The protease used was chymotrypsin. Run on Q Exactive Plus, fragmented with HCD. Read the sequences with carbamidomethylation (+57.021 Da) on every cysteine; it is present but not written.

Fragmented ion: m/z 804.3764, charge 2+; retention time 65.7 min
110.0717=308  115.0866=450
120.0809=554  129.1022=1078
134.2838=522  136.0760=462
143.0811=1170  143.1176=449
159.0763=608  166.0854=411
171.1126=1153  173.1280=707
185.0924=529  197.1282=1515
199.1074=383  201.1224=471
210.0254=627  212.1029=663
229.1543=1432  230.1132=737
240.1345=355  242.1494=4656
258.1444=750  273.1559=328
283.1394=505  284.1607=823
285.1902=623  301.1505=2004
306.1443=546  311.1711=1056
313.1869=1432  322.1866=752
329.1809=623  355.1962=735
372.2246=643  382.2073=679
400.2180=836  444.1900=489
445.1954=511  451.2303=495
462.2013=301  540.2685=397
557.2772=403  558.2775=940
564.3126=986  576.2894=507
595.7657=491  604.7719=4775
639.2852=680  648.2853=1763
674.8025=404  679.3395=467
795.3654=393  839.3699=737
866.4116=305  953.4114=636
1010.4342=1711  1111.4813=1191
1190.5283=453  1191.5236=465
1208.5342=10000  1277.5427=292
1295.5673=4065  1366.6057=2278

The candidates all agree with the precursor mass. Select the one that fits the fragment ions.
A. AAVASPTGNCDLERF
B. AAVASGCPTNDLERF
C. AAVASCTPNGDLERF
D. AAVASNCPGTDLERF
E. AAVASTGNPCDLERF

AAVASPTGNCDLERF, listed as A. Matches among the b and y ions: 18 for A, 14 for B, 14 for C, 14 for D and 16 for E.

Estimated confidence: 99%
Marked peaks: {"y_1 +F": 166.0854, "y_2 +R": 322.1866, "y_3 +E": 451.2303, "y_4 +L": 564.3126, "y_5 +D": 679.3395, "y_6 +C": 839.3699, "y_7 +N": 953.4114, "y_8 +G": 1010.4342, "y_9 +T": 1111.4813, "y_10 +P": 1208.5342, "y_10^2": 604.7719, "y_11 +S": 1295.5673, "y_11^2": 648.2853, "y_12 +A": 1366.6057, "b_2 +AA": 143.0811, "b_3 +V": 242.1494, "b_4 +A": 313.1869, "b_5 +S": 400.2180, "y_10-18": 1190.5283, "y_10-18^2": 595.7657, "y_11-18^2": 639.2852, "y_12-18^2": 674.8025, "b_5-18": 382.2073, "a_2": 115.0866, "a_4": 285.1902, "a_5": 372.2246, "parent-18^2": 795.3654, "internal AV-28": 143.1176, "internal AS": 159.0763, "internal AV": 171.1126, "internal SP": 185.0924, "internal PT": 199.1074, "internal VAS-18": 240.1345, "internal VAS": 258.1444, "internal AVAS": 329.1809, "internal VASP": 355.1962, "immonium F": 120.0809, "y_10-18+i": 1191.5236}